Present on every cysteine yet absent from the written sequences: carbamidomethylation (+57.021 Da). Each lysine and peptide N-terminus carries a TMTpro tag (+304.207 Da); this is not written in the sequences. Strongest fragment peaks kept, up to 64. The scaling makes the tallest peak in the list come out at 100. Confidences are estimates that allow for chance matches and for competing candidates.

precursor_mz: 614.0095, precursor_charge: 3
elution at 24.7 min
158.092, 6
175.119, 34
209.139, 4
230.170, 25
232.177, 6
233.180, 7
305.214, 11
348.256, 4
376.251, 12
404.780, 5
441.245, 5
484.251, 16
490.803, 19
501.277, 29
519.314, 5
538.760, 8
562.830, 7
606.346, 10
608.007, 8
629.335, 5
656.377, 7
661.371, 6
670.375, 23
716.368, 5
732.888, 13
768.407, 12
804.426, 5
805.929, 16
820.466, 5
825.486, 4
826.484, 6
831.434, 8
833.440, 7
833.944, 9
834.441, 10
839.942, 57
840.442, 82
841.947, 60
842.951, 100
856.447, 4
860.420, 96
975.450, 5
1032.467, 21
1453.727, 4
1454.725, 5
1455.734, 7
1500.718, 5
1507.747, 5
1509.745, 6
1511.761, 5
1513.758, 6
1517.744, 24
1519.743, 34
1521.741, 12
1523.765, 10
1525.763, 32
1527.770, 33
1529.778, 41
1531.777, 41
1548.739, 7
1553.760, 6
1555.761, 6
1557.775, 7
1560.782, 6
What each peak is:
175.119 y1 +R
501.277 y5
629.335 y6 +Q
716.368 y7 +S
860.420 y9 +GS
975.450 y10 +N[Deamidated]
1032.467 y11 +G
732.888 y12 2+ +K
376.251 b1 +A
404.780 b2 2+ +K
490.803 b4 2+ +GN[Deamidated]
519.314 b5 2+ +G
562.830 b6 2+ +S
606.346 b7 2+ +S
670.375 b8 2+ +Q
158.092 y1-NH3
484.251 y5-NH3
661.371 b8-H2O 2+
348.256 a1
608.007 prec-H2O 3+
305.214 intact tag
Proposed sequence: AKGN[Deamidated]GSSQPGTAR (very strong)
Mods: deamidation on N4; Elemental formula: C64[13C]14H132N20[15N]4O26; Error: -1.6 ppm; Backbone bonds with an ion: 9 of 12; Organism: Homo sapiens; Measured neutral mass: 1839.007 Da; Order taken from the database: P9-A12

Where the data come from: organism=Homo sapiens. Peptides were produced with trypsin as the protease. Acquisition details: instrument Orbitrap Exploris 480, fragmentation HCD.